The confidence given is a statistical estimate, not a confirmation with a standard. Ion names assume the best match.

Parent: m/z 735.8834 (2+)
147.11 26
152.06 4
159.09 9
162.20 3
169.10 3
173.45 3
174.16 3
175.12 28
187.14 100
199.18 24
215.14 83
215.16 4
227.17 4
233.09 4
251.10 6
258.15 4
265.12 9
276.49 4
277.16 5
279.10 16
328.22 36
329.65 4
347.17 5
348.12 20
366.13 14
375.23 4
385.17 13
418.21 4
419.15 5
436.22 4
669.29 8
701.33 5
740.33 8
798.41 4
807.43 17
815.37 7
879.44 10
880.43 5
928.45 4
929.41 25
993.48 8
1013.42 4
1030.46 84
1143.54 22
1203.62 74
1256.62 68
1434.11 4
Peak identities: 175.12 = y1; 701.33 = y5; 815.37 = y6; 929.41 = y7; 1030.46 = y8; 1143.54 = y9; 1256.62 = y10; 215.14 = b2; 328.22 = b3; 1013.42 = y8-NH3; 187.14 = a2; 199.18 = internal-IL-CO; 227.17 = internal-IL; 265.12 = internal-YT
Ranked matches:
1. TILITNNFYTDR (prob. 0.99)
Formula: C66H103N17O21
Monoisotopic mass: 1469.7514 Da
Protein: Acyl-CoA dehydrogenase family member 11 (acds-10, O01590)
Position in protein: 114-125
Neutral mass: 1469.752 Da

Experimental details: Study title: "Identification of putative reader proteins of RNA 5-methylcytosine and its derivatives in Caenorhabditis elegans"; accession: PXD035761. This sample is of Caenorhabditis elegans origin. Recorded for this sample: material: whole worm lysate, RNA bait pulldown; time: gravid adult; medium: NGM plates with E. coli HB101. Proteolysis: trypsin. Instrument for these spectra: Q Exactive. Charge deconvolution was applied to those fragments whose charge was readable.